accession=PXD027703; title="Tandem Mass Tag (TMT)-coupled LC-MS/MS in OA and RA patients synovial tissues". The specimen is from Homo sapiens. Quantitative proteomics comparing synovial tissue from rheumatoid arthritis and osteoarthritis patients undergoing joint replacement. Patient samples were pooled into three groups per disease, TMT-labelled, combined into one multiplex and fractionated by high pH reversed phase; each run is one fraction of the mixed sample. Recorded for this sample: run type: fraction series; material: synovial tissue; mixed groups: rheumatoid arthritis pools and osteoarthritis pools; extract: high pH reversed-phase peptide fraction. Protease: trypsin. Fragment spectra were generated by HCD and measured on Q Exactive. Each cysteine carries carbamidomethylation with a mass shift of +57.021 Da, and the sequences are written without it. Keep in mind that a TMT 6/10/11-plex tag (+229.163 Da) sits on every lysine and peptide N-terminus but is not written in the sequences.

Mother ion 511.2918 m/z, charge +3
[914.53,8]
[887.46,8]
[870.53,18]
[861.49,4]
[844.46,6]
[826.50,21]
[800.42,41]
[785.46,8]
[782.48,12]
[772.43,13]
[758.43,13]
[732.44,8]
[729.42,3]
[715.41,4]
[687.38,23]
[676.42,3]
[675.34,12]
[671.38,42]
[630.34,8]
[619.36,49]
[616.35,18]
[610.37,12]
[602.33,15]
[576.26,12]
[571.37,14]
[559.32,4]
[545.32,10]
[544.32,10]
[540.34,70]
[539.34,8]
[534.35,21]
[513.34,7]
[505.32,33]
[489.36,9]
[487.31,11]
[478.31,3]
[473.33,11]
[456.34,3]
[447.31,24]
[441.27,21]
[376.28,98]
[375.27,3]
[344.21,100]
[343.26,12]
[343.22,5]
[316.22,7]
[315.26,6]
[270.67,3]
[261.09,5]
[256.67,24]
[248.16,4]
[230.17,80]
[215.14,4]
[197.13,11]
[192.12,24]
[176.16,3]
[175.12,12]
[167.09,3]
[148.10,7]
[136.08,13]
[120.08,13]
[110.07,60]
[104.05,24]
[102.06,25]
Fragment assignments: 344.21 b1, 376.28 y1, 230.17 whole tag, 540.34 b3, 619.36 y3, 671.38 b4, 800.42 b5, 505.32 y2, 102.06 Imm-E, 104.05 Imm-M, 441.27 b2, 602.33 y3-17, 487.31 y2-18, 197.13 int. PV, 732.44 y4, 316.22 a1, 844.46 y5-17, 261.09 int. ME, 861.49 y5, 715.41 y4-17
Ranked matches: {"NPVMELNEK": "99%"}
Mods: only the fixed ones
Molecular formula: C61[13C]8H116N14[15N]2O20S
Precursor error: +3.5 ppm
Share of listed intensity explained: 56%
Bond coverage: 8 of 8
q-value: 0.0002
Precursor neutral mass: 1530.854 Da
Residues whose order the peaks leave open: none